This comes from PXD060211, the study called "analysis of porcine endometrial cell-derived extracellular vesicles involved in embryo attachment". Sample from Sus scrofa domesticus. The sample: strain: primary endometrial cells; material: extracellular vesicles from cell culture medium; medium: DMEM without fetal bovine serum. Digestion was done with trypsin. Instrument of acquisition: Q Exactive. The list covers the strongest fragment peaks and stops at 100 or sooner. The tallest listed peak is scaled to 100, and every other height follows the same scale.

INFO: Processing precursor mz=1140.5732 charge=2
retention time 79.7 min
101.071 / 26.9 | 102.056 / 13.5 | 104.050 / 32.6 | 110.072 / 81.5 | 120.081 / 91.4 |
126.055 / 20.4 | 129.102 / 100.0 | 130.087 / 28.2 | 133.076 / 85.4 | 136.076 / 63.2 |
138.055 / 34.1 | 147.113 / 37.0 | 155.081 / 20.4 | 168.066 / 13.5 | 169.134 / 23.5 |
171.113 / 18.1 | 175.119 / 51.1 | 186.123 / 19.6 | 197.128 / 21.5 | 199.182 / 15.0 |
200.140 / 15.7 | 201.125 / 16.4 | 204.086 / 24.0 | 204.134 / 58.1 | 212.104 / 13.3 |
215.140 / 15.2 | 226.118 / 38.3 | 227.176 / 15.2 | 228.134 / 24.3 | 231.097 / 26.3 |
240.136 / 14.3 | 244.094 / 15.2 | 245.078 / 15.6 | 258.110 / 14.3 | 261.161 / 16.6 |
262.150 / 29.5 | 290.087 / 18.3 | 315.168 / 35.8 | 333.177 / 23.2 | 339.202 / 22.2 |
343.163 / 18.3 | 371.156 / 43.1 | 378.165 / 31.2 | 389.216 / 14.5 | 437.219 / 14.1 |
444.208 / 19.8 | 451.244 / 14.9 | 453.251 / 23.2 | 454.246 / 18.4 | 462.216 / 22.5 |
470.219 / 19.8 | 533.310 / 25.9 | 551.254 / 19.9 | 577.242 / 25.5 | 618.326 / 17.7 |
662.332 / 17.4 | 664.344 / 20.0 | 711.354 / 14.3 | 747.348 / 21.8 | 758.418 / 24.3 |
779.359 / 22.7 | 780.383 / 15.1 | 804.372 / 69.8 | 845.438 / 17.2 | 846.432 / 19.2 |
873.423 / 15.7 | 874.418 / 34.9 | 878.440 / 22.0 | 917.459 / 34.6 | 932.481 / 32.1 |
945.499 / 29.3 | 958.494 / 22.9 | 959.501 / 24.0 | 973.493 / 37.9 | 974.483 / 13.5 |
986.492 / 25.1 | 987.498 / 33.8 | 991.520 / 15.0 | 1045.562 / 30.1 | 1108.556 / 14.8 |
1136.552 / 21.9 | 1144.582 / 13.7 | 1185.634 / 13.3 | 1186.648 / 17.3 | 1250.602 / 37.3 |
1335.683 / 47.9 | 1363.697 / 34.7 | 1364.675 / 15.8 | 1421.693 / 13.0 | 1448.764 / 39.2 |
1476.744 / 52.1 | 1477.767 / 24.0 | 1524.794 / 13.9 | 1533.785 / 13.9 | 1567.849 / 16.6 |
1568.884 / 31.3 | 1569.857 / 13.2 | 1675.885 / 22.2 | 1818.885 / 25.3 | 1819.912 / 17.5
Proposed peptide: RFFPYYVYNIIGGLDEEGK
Estimated probability: 99%
Modified residues: none
Elemental formula: C109H154N24O30
Theoretical neutral mass: 2279.1263 Da
Precursor error: +2.4 ppm
Matched intensity: 44%
Bond coverage: 14 of 18
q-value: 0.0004
Order taken from the database: R1-F3, P4-Y5, G13-L14
Marked peaks:
ion	m/z
y1-H2O	129.10
immonium F	120.08
y8	804.37
immonium Y	136.08
y2	204.13
b11	1476.74
a10	1335.68
a11	1448.76
b7	973.49
b9	1250.60
y1	147.11
y3-H2O	315.17
b6	874.42
b10	1363.70
y9	917.46
a7	945.50
y1-NH3	130.09
y5	577.24
b15	1818.89
internal IGG	228.13
y3	333.18
y4	462.22
b8	1136.55
y7	747.35
y4-H2O	444.21
y2-H2O	186.12
a6	846.43
internal GGLD	343.16
b3	451.24
a8	1108.56
b5	711.35
b12	1533.79
y11	1144.58
immonium E	102.06
b16++	974.48